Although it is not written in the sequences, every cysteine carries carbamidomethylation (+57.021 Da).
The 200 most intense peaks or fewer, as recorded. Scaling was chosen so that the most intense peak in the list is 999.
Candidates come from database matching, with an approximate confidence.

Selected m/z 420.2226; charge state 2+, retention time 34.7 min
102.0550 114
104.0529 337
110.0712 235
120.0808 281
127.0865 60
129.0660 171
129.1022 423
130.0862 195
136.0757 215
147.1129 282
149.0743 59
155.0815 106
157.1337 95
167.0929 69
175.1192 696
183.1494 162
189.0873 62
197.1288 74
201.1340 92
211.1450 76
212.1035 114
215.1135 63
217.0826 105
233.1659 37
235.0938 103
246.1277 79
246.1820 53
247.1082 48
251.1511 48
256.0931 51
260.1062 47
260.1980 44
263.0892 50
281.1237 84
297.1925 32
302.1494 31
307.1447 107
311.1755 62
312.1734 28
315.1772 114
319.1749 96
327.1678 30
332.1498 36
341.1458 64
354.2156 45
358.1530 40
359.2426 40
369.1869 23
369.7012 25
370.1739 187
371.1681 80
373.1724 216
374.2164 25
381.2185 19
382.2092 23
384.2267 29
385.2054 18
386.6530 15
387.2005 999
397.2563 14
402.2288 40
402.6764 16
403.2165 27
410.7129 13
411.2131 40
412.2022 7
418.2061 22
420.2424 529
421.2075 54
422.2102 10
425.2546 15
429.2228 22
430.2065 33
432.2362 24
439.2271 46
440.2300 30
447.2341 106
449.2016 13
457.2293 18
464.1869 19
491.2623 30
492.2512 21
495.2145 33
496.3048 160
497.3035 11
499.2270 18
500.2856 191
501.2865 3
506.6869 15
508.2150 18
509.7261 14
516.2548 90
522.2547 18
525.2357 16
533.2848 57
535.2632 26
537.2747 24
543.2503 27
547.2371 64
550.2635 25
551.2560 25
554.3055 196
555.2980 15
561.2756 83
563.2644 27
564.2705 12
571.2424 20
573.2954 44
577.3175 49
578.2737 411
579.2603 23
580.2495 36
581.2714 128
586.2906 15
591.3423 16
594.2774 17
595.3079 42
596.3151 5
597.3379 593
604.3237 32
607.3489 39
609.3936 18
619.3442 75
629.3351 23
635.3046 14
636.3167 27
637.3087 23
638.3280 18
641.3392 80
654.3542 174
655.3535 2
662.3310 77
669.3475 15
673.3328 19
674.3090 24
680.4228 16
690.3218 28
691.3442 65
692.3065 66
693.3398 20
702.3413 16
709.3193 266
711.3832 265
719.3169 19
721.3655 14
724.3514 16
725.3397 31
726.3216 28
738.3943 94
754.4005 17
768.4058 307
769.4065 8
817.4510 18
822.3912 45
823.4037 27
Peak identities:
ion	m/z
y1 +R	175.1192
y3 +PD	387.2005
y4 +L	500.2856
y5 +P	597.3379
y6 +G	654.3542
y7 +G	711.3832
y8 +G	768.4058
b2 +AG	129.0660
y3-H2O	369.1869
y3-NH3	370.1739
y6-NH3 2+	319.1749
parent-H2O 2+	411.2131
int GGP	212.1035
y4 M+1	501.2865
y6 M+1	655.3535
y8 M+1	769.4065
Rank 1: AGGGPLPDR (99%)
Modified residues: none | Explained intensity: 30% | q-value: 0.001

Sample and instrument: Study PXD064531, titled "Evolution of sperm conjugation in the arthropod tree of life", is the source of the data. Sample conditions: organism: Cuerna striata; material: spermatostyles (pooled from several males); extract: SDS-PAGE gel slice, in-gel tryptic digest; fraction: gel slice 3. Cleaved with trypsin. Acquisition instrument: Orbitrap Fusion Lumos.